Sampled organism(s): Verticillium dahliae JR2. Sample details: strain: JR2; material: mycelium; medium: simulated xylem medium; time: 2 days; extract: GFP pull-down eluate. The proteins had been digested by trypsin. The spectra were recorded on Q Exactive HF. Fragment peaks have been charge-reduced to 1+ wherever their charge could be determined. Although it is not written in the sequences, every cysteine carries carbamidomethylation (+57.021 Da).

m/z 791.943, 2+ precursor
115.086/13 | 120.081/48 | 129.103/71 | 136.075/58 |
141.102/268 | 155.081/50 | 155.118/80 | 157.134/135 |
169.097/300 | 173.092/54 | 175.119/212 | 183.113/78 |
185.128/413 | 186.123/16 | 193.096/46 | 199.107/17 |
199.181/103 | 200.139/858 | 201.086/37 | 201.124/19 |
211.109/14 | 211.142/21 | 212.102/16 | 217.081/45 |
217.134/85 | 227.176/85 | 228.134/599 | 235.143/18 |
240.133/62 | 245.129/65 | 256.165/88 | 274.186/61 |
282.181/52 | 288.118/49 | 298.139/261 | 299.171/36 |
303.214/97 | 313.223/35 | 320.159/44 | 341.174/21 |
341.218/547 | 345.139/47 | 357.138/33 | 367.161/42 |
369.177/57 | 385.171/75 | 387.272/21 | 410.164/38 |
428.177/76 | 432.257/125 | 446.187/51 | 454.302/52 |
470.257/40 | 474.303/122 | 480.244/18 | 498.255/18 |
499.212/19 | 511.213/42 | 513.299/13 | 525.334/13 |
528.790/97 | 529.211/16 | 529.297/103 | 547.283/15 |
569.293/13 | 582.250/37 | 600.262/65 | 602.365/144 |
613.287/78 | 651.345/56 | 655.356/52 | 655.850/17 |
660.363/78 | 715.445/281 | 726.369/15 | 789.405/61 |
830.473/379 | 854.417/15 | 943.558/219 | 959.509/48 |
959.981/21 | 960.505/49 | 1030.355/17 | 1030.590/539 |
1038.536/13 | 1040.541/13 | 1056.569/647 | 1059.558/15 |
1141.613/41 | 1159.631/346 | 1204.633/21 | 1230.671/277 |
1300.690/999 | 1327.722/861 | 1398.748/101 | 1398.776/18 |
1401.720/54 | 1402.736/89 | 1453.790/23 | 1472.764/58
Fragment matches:
157.134  a2
175.119  y1
185.128  b2
240.133  int. AAP
256.165  b3
274.186  y2
288.118  int. AES
298.139  int. PAE
369.177  int. APAE
385.171  int. PAES
387.272  y3
474.303  y4
498.255  int. PAESL
602.365  y5
613.287  int. PAESLD
655.356  y12-H2O²⁺
655.850  y12-NH3²⁺
715.445  y6
830.473  y7
943.558  y8
1030.590  y9
1141.613  y10-H2O
1159.631  y10
1230.671  y11
1327.722  y12
1398.748  y13
Match: LAAPAESLDLQSLVR (99%)
PTMs: none
Chemical formula: C69H119N19O23
Matched intensity: 41%
Cleavages seen: 13 of 14
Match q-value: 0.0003
Protein: Glycolipid transfer protein domain-containing protein (BJF96_g5404, A0A2J8CS32)
Neutral mass: 1581.871 Da
Stretches of unproven order: L1-A2